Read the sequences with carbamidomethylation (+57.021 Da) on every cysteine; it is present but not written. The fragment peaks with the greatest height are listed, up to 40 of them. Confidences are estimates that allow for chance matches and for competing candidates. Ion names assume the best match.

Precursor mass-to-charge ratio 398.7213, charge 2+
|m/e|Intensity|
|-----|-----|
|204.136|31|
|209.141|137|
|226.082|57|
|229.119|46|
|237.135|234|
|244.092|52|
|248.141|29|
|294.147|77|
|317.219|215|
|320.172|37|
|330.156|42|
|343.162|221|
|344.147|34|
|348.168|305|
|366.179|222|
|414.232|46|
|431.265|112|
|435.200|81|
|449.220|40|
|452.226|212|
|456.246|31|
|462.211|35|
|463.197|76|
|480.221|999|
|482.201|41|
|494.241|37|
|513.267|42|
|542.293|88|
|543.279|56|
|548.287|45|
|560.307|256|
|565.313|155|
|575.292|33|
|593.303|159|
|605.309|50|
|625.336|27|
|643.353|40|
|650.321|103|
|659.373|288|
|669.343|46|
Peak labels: 204.136 y(2) +GK, 317.219 y(3) +L, 431.265 y(4) +N, 560.307 y(5) +E, 659.373 y(6) +V, 237.135 b(2) +HV, 366.179 b(3) +E, 480.221 b(4) +N, 593.303 b(5) +L, 650.321 b(6) +G, 414.232 y(4)-NH3, 542.293 y(5)-H2O, 543.279 y(5)-NH3, 348.168 b(3)-H2O, 462.211 b(4)-H2O, 463.197 b(4)-NH3, 575.292 b(5)-H2O, 209.141 a(2), 452.226 a(4), 565.313 a(5), 226.082 internal EN-H2O, 229.119 internal VE, 244.092 internal EN, 343.162 internal VEN, 456.246 internal VENL
Proposed sequence: HVENLGK - 99%
Modifications: none | Calculated mass: 795.4239 Da | Precursor mass error: +5.2 ppm | Share of listed intensity explained: 86% | Cleavages seen: 6 of 6 | Precursor neutral mass: 795.428 Da | Order not fixed by the main ion series: none

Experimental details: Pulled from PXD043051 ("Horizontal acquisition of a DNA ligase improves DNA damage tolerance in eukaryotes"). The biological material was derived from Adineta vaga. Experimental condition: material: whole animal soluble protein extract. enzyme=trypsin. Instrument for these spectra: timsTOF Pro.